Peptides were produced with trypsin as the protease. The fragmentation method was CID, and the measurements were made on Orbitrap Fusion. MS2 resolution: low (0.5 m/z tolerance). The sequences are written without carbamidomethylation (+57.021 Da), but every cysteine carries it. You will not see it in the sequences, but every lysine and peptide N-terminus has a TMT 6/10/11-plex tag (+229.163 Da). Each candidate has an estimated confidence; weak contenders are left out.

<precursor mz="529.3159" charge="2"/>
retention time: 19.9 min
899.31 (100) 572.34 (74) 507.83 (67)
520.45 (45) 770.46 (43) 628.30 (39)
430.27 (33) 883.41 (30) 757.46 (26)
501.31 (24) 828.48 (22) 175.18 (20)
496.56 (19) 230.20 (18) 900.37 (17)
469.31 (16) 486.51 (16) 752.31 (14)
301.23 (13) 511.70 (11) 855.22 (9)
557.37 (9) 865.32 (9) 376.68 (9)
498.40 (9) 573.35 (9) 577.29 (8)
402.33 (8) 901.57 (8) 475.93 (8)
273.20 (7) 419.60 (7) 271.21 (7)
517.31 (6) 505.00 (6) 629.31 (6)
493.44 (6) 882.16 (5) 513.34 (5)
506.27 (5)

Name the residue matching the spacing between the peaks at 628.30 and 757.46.
With a residue mass of 129.04, glutamate (E) matches the gap of 129.16.

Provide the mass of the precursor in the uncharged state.
The expression (m/z − 1.00728) × 2 evaluates to 1056.617 Da.

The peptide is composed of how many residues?
It has 8 residues.

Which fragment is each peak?
175.18 y1; 271.21 y2-NH3; 273.20 a1; 301.23 b1; 402.33 a2; 430.27 b2; 469.31 y4-NH3; 486.51 y4; 501.31 b3; 520.45 parent-H2O++; 557.37 y5; 572.34 b4; 573.35 b4 13C; 628.30 y6; 629.31 y6 13C; 757.46 y7; 770.46 b6; 883.41 b7

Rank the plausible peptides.
AEAAPTLR
Estimated probability: 99%

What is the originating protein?
Protein disulfide-isomerase A2 (PDIA2, Q13087), residues 330 to 337.